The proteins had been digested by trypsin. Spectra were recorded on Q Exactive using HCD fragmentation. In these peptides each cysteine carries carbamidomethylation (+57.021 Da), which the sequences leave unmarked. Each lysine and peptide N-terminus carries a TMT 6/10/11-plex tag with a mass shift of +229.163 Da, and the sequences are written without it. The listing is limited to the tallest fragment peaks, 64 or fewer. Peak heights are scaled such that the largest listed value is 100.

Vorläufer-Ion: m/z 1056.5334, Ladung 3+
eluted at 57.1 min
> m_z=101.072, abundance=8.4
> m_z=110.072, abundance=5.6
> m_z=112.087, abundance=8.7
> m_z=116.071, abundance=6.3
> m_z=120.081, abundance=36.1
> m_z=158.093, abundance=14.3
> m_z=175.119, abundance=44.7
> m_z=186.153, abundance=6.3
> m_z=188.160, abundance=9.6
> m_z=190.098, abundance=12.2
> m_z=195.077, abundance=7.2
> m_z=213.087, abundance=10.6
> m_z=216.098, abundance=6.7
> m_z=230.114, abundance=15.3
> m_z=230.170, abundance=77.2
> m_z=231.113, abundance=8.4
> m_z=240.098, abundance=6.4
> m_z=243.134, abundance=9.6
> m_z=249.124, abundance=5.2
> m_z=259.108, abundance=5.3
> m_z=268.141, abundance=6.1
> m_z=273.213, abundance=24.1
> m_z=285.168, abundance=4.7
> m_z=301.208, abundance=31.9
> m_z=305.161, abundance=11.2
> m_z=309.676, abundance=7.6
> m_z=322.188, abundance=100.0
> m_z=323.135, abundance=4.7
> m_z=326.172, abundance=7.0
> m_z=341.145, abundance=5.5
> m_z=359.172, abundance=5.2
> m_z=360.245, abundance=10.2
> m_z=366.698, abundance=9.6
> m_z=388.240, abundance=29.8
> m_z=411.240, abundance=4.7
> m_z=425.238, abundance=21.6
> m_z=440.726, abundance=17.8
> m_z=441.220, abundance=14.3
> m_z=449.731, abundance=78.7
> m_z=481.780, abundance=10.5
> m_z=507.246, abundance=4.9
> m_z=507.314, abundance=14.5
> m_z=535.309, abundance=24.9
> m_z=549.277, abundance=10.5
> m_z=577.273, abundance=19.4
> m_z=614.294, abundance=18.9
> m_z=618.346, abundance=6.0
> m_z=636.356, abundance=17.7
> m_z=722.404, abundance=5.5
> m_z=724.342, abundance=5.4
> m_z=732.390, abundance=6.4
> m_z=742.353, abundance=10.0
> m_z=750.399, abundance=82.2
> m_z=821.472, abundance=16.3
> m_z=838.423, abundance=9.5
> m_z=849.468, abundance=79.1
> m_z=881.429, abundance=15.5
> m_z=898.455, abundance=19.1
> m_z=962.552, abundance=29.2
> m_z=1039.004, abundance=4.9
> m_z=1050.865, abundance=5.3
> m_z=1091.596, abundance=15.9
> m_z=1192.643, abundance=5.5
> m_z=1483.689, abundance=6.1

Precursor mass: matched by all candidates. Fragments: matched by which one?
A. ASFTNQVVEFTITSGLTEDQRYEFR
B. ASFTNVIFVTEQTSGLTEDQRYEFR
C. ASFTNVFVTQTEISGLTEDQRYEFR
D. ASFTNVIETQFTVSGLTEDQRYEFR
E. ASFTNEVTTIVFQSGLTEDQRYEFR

D

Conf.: 99%
Fragment matches: 175.119 -> y1+; 322.188 -> y2+; 614.294 -> y4+; 898.455 -> y6+; 449.731 -> y6++; 507.246 -> y7++; 1039.004 -> y17++; 301.208 -> b1+; 388.240 -> b2+; 535.309 -> b3+; 636.356 -> b4+; 750.399 -> b5+; 849.468 -> b6+; 962.552 -> b7+; 1091.596 -> b8+; 1192.643 -> b9+; 158.093 -> y1-NH3+; 305.161 -> y2-NH3+; 881.429 -> y6-NH3+; 440.726 -> y6-H2O++; 441.220 -> y6-NH3++; 1483.689 -> y12-NH3+; 618.346 -> b4-H2O+; 732.390 -> b5-H2O+; 273.213 -> a1+; 360.245 -> a2+; 507.314 -> a3+; 722.404 -> a5+; 821.472 -> a6+; 1050.865 -> prec-NH3+++; 216.098 -> internal TN; 230.114 -> internal TQ; 231.113 -> internal FT-H2O; 243.134 -> internal IE; 249.124 -> internal FT; 285.168 -> internal QR; 577.273 -> internal QRYE; 101.072 -> imm. Q; 112.087 -> imm. R-NH3; 120.081 -> imm. F; 230.170 -> cleaved tag